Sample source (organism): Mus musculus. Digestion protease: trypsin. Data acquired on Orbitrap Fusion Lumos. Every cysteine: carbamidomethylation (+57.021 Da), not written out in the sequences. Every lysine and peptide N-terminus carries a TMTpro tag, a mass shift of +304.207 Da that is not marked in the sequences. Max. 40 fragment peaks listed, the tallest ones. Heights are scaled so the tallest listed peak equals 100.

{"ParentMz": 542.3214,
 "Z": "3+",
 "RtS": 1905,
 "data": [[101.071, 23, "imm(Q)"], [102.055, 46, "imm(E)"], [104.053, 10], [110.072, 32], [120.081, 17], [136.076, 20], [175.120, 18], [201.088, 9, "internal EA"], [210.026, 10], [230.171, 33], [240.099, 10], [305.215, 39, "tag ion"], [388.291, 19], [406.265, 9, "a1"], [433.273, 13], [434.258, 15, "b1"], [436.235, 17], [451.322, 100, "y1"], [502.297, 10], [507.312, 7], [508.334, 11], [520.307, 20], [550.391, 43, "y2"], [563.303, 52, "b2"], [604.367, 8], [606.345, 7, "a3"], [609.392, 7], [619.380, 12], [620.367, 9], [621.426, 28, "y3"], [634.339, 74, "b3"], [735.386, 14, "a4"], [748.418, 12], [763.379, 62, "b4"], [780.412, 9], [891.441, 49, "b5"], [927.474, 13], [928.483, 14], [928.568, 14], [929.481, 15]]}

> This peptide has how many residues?
9 residues long.

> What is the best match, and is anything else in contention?
1) EEAEQLAVK [almost certain]

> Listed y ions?
y1, y2 and y3.